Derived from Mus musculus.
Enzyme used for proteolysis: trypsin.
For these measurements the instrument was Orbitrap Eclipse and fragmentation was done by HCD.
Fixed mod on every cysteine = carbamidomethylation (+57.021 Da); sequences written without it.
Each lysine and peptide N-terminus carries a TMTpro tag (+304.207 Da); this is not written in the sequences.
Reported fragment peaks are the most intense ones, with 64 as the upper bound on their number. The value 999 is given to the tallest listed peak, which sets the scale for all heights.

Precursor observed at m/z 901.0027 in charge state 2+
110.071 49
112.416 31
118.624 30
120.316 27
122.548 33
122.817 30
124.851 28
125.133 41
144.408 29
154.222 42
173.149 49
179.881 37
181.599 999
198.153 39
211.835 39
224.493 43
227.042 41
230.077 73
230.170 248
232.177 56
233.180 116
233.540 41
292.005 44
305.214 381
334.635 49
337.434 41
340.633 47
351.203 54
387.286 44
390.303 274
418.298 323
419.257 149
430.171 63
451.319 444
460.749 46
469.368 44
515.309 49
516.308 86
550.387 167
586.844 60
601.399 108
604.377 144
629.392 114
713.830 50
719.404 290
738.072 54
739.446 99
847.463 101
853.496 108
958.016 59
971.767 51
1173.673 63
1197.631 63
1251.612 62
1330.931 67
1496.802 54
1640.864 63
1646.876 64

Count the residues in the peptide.
Peptide length = 10 residues.

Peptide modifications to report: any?
Modifications to report: none.

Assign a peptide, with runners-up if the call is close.
LWDQTSSEVK
Probability correct: 0.99

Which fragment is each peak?
451.32 = y1 | 305.21 = tag ion | 418.30 = b1 | 719.40 = b3 | 390.30 = a1 | 550.39 = y2 | 604.38 = b2 | 853.50 = y5 | 847.46 = b4 | 1197.63 = y8 | 430.17 = internal WDQ | 1251.61 = b8

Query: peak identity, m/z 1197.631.
m/z 1197.631 is labelled y8, which refers to the last 8 residues (DQTSSEVK), charge 1+.

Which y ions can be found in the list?
y1, y2, y5 and y8.